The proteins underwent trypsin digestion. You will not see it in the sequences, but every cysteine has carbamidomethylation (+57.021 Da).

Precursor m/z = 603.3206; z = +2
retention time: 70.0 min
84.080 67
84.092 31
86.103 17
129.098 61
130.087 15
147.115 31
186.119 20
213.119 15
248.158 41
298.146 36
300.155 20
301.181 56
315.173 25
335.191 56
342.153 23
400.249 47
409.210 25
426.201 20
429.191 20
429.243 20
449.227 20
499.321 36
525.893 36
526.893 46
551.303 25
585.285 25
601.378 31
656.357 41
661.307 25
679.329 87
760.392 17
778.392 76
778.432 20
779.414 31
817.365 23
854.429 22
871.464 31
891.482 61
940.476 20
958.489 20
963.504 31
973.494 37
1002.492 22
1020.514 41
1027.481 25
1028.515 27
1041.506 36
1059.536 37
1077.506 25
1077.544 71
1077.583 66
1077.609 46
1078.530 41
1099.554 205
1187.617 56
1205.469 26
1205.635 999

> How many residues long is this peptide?
A total of 11 residues.

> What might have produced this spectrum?
KGEIVETNSTK [secure]

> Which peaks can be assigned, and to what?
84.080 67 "imm K-NH3"
84.092 31 "?"
86.103 17 "?"
129.098 61 "?"
130.087 15 "y1-NH3"
147.115 31 "y1"
186.119 20 "?"
213.119 15 "?"
248.158 41 "y2"
298.146 36 "b3-NH3"
300.155 20 "internal-GEI"
301.181 56 "?"
315.173 25 "?"
335.191 56 "y3"
342.153 23 "?"
400.249 47 "?"
409.210 25 "?"
426.201 20 "?"
429.191 20 "?"
429.243 20 "?"
449.227 20 "y4"
499.321 36 "?"
525.893 36 "?"
526.893 46 "?"
551.303 25 "?"
585.285 25 "?"
601.378 31 "?"
656.357 41 "b6"
661.307 25 "y6-H2O"
679.329 87 "y6"
760.392 17 "y7-H2O"
778.392 76 "y7"
778.432 20 "?"
779.414 31 "?"
817.365 23 "?"
854.429 22 "b8-NH3"
871.464 31 "b8"
891.482 61 "y8"
940.476 20 "b9-H2O"
958.489 20 "b9"
963.504 31 "?"
973.494 37 "?"
1002.492 22 "y9-H2O"
1020.514 41 "y9"
1027.481 25 "?"
1028.515 27 "?"
1041.506 36 "b10-H2O"
1059.536 37 "b10"
1077.506 25 "?"
1077.544 71 "y10"
1077.583 66 "?"
1077.609 46 "?"
1078.530 41 "?"
1099.554 205 "?"
1187.617 56 "?"
1205.469 26 "?"
1205.635 999 "p"

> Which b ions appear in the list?
b6, b8, b9 and b10.

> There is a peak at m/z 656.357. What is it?
m/z 656.357: b6, the first 6 residues (KGEIVE), charge 1+.